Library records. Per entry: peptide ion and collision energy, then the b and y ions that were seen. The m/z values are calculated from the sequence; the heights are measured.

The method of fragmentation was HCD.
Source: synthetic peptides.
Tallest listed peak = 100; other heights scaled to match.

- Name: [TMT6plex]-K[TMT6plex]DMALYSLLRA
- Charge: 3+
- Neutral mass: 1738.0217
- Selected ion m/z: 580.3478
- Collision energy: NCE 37
       mz   rel_int       Ion
-----------------------------
  246.156         2        y2
  294.218         6      b1++
  351.731       100      b2++
  359.240         3        y3
  417.251        17      b3++
  452.770        29      b4++
  453.774         2      y8++
  472.324         5        y4
  509.312        31      b5++
  559.356        13        y5
  590.844        25      b6++
  634.360        47      b7++
  690.902        13      b8++
  702.455         1        b2
  722.420        15        y6
  747.444         6      b9++
  835.504        12        y7
  904.533         2        b4
  906.541         8        y8
 1017.617         2        b5
 1037.581        18        y9
 1152.608         4       y10
 1267.712         1        b7

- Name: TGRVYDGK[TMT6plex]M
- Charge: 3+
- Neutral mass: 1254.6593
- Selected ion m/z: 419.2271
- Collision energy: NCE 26
       mz   rel_int       Ion
-----------------------------
  150.058        29        y1
  254.162         1      y2++
  289.158         2      b5++
  315.178         3        b3
  346.672         7      b6++
  375.182         5      b7++
  414.246         5        b4
  507.316        12        y2
  549.302         4      y7++
  553.811       100      b8++
  564.338        17        y3
  577.309         7        b5
  577.813        14      y8++
  679.365         7        y4
  692.336         6        b6
  749.358         2        b7

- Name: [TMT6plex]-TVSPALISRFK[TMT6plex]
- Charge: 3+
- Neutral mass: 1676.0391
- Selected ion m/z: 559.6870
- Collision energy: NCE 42
       mz   rel_int       Ion
-----------------------------
  262.176         1      y2++
  331.218        83        b1
  376.276        74        y1
  383.742        10      y4++
  430.286        47        b2
  440.284         7      y5++
  496.826         5      y6++
  517.318        81        b3
  523.344        71        y2
  532.345         4      y7++
  577.858        14      b9++
  580.871        44      y8++
  614.371         3        b4
  624.387        39      y9++
  651.393         3     b10++
  673.922        27     y10++
  679.445         2        y3
  685.408       100        b5
  766.477        10        y4
  798.492        47        b6
  879.561         9        y5
  911.576         5        b7
  992.645         5        y6
  998.608         3        b8
 1063.682         5        y7
 1160.735        29        y8
 1247.767        13        y9

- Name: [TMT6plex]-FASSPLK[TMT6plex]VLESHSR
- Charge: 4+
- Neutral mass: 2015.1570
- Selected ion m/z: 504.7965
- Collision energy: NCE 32
       mz   rel_int       Ion
-----------------------------
  175.119         4        y1
  200.109         3      y3++
  243.625        10      y4++
  262.151         6        y2
  308.146         3      y5++
  364.688         9      y6++
  377.239         5        b1
  395.570         1     y8+++
  399.210         8        y3
  414.222         5      y7++
  448.276        10        b2
  465.615        19    y10+++
  486.242        33        y4
  494.626         1    y11+++
  535.308        22        b3
  592.851        54      y8++
  595.371       100      b7++
  615.284        72        y5
  622.340        67        b4
  644.905        48      b8++
  649.393        19      y9++
  697.919        36     y10++
  701.447         8      b9++
  728.369        41        y6
  741.435         3     y11++
  765.968         7     b10++
  809.484         2     b11++
  827.437        16        y7
  832.477         1        b6

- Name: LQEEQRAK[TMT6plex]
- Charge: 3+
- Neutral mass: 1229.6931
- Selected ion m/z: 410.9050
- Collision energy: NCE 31
       mz   rel_int       Ion
-----------------------------
  242.150         7        b2
  302.211         3      y3++
  366.240        23      y4++
  376.276         9        y1
  430.761        16      y5++
  447.313         7        y2
  495.283       100      y6++
  559.312        70      y7++

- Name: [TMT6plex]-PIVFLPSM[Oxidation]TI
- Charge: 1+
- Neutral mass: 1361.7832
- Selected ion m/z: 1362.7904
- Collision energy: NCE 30
       mz   rel_int       Ion
-----------------------------
  440.307        24        b2
  539.375        48        b3
  564.270        10        y5
  677.354         3        y6
  686.444        99        b4
  799.528       100        b5
  896.581         1        b6
  983.613         3        b7
 1130.648         1        b8

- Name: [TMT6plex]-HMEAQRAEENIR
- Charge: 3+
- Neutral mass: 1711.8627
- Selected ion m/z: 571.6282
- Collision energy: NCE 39
       mz   rel_int       Ion
-----------------------------
  175.119        92        y1
  184.118         3      b1++
  249.638         3      b2++
  288.203         8        y2
  314.160        29      b3++
  349.678        15      b4++
  367.229        45        b1
  402.246        26        y3
  413.708         8      b5++
  444.238         3      y7++
  491.758        18      b6++
  498.270        22        b2
  508.268         3      y8++
  527.277         5      b7++
  531.289        28        y4
  543.786        62      y9++
  591.798        20      b8++
  608.307         9     y10++
  627.312        43        b3
  656.319        40      b9++
  660.331        18        y5
  673.828        31     y11++
  698.349        22        b4
  713.341       100     b10++
  731.368        45        y6
  769.883        26     b11++
  826.408         9        b5

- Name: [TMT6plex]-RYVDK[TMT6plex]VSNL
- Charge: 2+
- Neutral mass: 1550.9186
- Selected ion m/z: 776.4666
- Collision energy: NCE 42
       mz   rel_int       Ion
-----------------------------
  246.145         2        y2
  382.219         4      b4++
  386.271        27        b1
  549.335         5        b2
  560.848        14      b5++
  610.382         7      b6++
  648.403        10        b3
  653.898         7      b7++
  710.919        12      b8++
  763.430       100        b4
  789.503        24        y5
  904.530         5        y6
 1003.599         3        y7
 1120.688         2        b5
 1166.662         9        y8

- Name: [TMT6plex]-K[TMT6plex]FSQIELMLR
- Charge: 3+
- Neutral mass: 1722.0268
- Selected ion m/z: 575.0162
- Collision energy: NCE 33
       mz   rel_int       Ion
-----------------------------
  175.119        64        y1
  288.203         6        y2
  294.218        20      b1++
  367.752        11      b2++
  411.268        19      b3++
  419.243         6        y3
  475.297        38      b4++
  531.839        20      b5++
  532.328        41        y4
  596.361       100      b6++
  652.903        90      b7++
  661.370        14        y5
  718.423        44      b8++
  774.454        19        y6
  774.965        14      b9++
  902.513         7        y7
  989.545         8        y8
 1136.613         9        y9

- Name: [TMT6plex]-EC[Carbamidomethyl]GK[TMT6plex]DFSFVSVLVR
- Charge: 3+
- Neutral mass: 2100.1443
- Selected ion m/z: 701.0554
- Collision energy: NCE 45
       mz   rel_int       Ion
-----------------------------
  175.119       100        y1
  274.187        12        y2
  359.213        31        b1
  387.271        11        y3
  467.265         8      b4++
  486.340         9        y4
  519.243        13        b2
  524.779        71      b5++
  573.372        16        y5
  576.265         8        b3
  584.822         2     y10++
  598.313        20      b6++
  641.829        53      b7++
  672.440        10        y6
  715.363        44      b8++
  764.897        22      b9++
  791.961         1     y12++
  808.413        15     b10++
  871.977         3     y13++
  906.541        13        y8
  964.024         2     b13++
 1048.550         3        b5
 1053.609        47        y9
 1168.636        11       y10
 1195.618         2        b6
 1282.650         2        b7
 1429.719         2        b8
 1714.887         1       b11